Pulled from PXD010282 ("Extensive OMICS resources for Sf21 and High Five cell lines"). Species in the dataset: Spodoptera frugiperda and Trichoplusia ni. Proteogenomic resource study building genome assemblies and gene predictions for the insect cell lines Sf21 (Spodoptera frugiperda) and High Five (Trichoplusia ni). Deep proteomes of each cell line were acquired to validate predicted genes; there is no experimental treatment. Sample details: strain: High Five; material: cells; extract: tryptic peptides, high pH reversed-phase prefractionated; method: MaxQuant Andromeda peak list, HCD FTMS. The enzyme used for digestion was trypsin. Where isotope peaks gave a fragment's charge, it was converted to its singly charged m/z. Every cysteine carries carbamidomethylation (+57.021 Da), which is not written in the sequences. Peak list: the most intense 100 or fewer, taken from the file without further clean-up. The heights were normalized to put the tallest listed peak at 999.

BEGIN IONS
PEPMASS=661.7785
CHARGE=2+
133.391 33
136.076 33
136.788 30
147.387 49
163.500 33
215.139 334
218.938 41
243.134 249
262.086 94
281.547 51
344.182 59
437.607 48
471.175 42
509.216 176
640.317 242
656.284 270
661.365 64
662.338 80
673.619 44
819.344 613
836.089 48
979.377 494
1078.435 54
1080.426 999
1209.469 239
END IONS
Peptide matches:
  IETCYFCSSR [very strong, 99%]
Mods: only the fixed ones | Calculated monoisotopic mass: 1321.5431 Da | Mass error: -0.5 ppm
Annotated peaks: y4 509.216 | y5 656.284 | y6 819.344 | y7 979.377 | y8 1080.426 | y9 1209.469 | b2 243.134 | b3 344.182 | a2 215.139 | internal-TC 262.086 | imm(Y) 136.076